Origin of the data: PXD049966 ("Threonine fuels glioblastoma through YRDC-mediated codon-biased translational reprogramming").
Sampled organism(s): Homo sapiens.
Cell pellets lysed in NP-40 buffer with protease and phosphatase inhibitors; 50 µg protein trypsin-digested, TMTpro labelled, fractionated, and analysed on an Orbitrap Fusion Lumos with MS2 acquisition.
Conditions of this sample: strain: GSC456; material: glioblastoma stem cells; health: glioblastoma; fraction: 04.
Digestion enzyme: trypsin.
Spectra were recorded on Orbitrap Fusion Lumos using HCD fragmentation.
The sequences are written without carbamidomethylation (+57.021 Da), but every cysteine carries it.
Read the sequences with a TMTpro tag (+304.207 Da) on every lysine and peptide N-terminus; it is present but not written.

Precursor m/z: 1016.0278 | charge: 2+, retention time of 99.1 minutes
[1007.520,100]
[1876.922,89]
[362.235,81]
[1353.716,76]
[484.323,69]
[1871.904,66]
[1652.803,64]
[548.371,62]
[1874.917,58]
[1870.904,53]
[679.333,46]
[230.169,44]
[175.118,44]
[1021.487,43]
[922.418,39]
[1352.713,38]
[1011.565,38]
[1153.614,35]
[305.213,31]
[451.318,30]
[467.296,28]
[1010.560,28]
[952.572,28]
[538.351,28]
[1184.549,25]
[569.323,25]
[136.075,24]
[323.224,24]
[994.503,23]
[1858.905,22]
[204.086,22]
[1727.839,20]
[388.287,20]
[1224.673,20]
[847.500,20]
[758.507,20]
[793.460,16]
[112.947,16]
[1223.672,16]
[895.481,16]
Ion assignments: 175.118: y(1), 484.323: y(4), 847.500: y(7), 1010.560: y(8), 1223.672: y(10), 1352.713: y(11), 362.235: b(1), 679.333: b(3), 922.418: b(5), 1021.487: b(6), 1184.549: b(7), 467.296: y(4)-17, 1007.520: p-17^2+, 136.075: immonium Y, 305.213: whole tag, 1224.673: y(10) isotope
Putative IDs:
* GW[Oxidation]DENVYYTVPLVR | 75%
* other | 25%
Measured neutral mass: 2030.041 Da